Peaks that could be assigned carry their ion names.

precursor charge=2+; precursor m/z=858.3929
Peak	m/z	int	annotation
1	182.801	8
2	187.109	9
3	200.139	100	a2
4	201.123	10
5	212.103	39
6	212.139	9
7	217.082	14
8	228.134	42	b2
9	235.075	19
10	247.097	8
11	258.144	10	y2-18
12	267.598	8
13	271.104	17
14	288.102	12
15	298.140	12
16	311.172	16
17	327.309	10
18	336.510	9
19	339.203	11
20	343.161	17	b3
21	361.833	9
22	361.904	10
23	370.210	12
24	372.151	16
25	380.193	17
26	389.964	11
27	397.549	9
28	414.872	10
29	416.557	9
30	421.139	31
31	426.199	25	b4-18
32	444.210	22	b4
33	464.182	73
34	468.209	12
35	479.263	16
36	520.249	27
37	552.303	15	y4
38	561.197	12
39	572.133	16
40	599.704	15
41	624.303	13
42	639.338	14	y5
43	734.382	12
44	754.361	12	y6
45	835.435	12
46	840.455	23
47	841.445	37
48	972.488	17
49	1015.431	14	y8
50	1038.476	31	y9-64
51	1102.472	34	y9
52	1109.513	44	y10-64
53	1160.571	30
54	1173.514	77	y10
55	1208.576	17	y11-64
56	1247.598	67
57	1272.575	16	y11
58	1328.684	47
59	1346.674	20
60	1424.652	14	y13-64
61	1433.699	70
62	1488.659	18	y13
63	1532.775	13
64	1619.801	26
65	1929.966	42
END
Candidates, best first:
  NIDTVASNM[Oxidation]DSYLEK - 99%
Modified residues: oxidation on M9 | Elemental formula: C71H114N18O29S | Protein: Midasin (MDN1, Q12019) | Position in protein: 3600-3614 | Taxon: Saccharomyces cerevisiae | Measured neutral mass: 1714.771 Da | Order not shown by the fragments: N1-I2, N8-M9, Y12-K15

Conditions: The analysed material came from Saccharomyces cerevisiae. Experimental condition: material: affinity pull-down eluate. Enzymatic digestion was performed using trypsin. Spectrometer: Orbitrap Fusion Lumos. Fragment peaks have been charge-reduced to 1+ wherever their charge could be determined.